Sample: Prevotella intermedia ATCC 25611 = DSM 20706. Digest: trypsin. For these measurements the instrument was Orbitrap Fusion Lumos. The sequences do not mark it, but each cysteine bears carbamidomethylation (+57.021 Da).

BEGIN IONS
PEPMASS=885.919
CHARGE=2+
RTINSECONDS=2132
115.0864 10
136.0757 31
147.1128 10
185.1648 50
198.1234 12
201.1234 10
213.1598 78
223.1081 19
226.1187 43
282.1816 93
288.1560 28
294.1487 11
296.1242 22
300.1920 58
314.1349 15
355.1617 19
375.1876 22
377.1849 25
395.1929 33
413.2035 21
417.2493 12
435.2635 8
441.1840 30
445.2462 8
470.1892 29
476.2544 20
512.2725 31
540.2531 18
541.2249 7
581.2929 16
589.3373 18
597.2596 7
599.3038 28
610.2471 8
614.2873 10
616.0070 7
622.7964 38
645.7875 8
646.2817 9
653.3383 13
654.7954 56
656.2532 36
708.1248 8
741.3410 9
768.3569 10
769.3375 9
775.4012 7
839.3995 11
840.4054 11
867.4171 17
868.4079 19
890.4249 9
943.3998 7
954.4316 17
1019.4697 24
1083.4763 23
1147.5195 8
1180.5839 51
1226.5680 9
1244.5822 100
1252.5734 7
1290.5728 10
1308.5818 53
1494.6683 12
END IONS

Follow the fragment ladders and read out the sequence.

The precursor sits at m/z 885.919 with charge 2+, so the neutral mass is 1769.823 Da.

The y series goes from the C-terminus, and its starting value is water plus a proton (19.018):
y1 147.1128: +128.0950 = K
y2 294.1487: +147.0359 = M(+15.99)
y3 441.1840: +147.0353 = M(+15.99)
y4 540.2531: +99.0691 = V
y5 653.3383: +113.0852 = L/I
y6 768.3569: +115.0186 = D
y7 839.3995: +71.0426 = A
y8 954.4316: +115.0321 = D
y9 1083.4763: +129.0447 = E
y11 1308.5818: +225.1055 = possibly P + Q
Gap from the last y ion to MH+: 462.25 = a gap that this step does not resolve

b-ion series, N-terminus onward, starting at 1.007 (a proton):
b2 213.1598: +212.1525 = possibly L/I + V
b3 300.1920: +87.0322 = S

From b 300.1920, y 1308.5818 and the neutral mass: 163.06 = Y

From these steps alone: <212.1525>SY<225.1055>EDADLVM[Oxidation]M[Oxidation]K. L is written for L/I.

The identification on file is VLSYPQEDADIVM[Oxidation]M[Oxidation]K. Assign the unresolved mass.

- VL: calculated 212.152, observed 212.1525
- PQ: calculated 225.111, observed 225.1055
Calculated mass 1769.822 Da; observed 1769.823 Da.

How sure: 0.99
Peak identities:
* 1244.5822 = y11-CH4SO
* 282.1816 = b3-H2O
* 213.1598 = b2
* 300.1920 = b3
* 654.7954 = y11^2
* 1308.5818 = y11
* 185.1648 = a2
* 226.1187 = internal PQ
* 622.7964 = y11-CH4SO^2
* 656.2532 = internal PQEDAD
* 136.0757 = imm Y
* 441.1840 = y3
* 470.1892 = internal PQED
* 377.1849 = y3-CH4SO
* 1019.4697 = y9-CH4SO
* 1083.4763 = y9
* 476.2544 = y4-CH4SO
* 355.1617 = internal PQE
* 540.2531 = y4
* 589.3373 = y5-CH4SO
* 954.4316 = y8
* 653.3383 = y5
* 198.1234 = internal PQ-CO
* 294.1487 = y2
* 840.4054 = y7 iso1
* 839.3995 = y7
* 147.1128 = y1
* 201.1234 = internal LS
* 1290.5728 = y11-H2O
* 768.3569 = y6
* 890.4249 = y8-CH4SO
* 646.2817 = y11-NH3^2
* 645.7875 = y11-H2O^2
* 445.2462 = b4-H2O
* 597.2596 = y10-H2O^2
* 775.4012 = y7-CH4SO
* 541.2249 = internal PQEDA